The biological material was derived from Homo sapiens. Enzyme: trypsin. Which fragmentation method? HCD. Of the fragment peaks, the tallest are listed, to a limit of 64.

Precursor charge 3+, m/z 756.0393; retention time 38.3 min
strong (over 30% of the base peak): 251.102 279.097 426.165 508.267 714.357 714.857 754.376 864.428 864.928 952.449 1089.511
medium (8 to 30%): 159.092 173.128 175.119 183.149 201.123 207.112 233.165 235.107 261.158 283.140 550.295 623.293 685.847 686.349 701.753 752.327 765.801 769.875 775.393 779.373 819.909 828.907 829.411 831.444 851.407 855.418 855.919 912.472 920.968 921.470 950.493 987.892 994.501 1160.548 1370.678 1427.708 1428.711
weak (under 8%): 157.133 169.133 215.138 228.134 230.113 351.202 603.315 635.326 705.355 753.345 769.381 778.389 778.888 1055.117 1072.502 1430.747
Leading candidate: DYFIATQGPLAHTVEDFWR (prob. 99%)
PTMs: none | Formula: C106H148N26O30 | Error: +4.7 ppm | Cleavages seen: 15 of 18 | Taxon: Homo sapiens
What each peak is: y1 = 175.119; y3 = 508.267; y4 = 623.293; y5 = 752.327; y6 = 851.407; y7 = 952.449; y8 = 1089.511; y9 = 1160.548; y11 = 1370.678; y11++ = 685.847; y12 = 1427.708; y12++ = 714.357; y13++ = 778.389; y14++ = 828.907; y15++ = 864.428; y16++ = 920.968; y17++ = 994.501; b2 = 279.097; b3 = 426.165; y12-H2O++ = 705.355; y13-H2O++ = 769.381; y13-NH3++ = 769.875; y14-H2O++ = 819.909; y15-H2O++ = 855.418; y15-NH3++ = 855.919; a2 = 251.102; int TV-CO = 173.128; int TV = 201.123; int TQ = 230.113; int FI-CO = 233.165; int FI = 261.158; int QGP = 283.140; W immonium = 159.092; y11++ iso1 = 686.349; y12++ iso1 = 714.857; y13++ iso1 = 778.888; y14++ iso1 = 829.411; y15++ iso1 = 864.928; y16++ iso1 = 921.470; y12 iso1 = 1428.711